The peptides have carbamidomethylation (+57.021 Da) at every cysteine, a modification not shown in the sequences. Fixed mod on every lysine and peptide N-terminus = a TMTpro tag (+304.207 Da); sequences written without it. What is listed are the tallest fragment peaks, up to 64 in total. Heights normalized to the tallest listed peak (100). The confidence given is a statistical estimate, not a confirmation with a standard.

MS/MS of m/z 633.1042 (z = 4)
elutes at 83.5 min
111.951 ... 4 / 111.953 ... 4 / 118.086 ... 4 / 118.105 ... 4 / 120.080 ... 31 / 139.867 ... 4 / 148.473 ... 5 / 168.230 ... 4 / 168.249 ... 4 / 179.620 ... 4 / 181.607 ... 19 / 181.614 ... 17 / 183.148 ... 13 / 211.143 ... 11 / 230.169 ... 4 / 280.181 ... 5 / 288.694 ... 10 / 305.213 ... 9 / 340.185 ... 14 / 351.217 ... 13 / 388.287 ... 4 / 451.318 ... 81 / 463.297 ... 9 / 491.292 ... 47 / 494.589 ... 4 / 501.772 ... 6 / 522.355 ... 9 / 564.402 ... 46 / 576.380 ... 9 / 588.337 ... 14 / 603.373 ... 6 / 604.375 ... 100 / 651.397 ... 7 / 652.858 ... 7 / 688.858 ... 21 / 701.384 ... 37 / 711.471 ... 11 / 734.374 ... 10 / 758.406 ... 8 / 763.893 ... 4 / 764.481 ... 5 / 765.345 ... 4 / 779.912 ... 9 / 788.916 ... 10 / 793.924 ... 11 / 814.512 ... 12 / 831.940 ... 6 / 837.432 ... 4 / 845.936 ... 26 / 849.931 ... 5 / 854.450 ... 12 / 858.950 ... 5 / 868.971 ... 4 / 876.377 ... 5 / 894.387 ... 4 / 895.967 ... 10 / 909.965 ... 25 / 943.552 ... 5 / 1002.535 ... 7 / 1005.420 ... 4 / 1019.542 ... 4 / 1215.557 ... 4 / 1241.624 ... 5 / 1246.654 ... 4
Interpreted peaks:
| m/z | ion |
|---|---|
| 120.080 | imm. F |
| 183.148 | internal-LP-CO |
| 211.143 | internal-LP |
| 305.213 | whole tag |
| 340.185 | internal-PLE |
| 451.318 | y1 |
| 463.297 | a1 |
| 491.292 | b1 |
| 564.402 | y2 |
| 576.380 | a2 |
| 604.375 | b2 |
| 652.858 | y8^2+ |
| 701.384 | y9^2+ |
| 711.471 | y3 |
| 758.406 | y10^2+ |
| 793.924 | y11^2+ |
| 814.512 | b4 |
| 849.931 | y12-NH3^2+ |
| 943.552 | b5 |
Leading candidate: WLPLEANPEVTNQFLK with a sodium ion in place of a proton (+21.982 Da); the site is not settled
Probability: 90%
Could also be: none
Source protein: Ubiquitin carboxyl-terminal hydrolase isozyme L3 (UCHL3, P15374)
Species: Homo sapiens
Precursor neutral mass: 2528.388 Da

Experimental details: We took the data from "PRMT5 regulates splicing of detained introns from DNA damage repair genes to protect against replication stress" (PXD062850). The sample material stems from Homo sapiens. Recorded for this sample: material: Merkel cell carcinoma cells. The protease here was trypsin. MS/MS on Orbitrap Eclipse, fragmentation by HCD.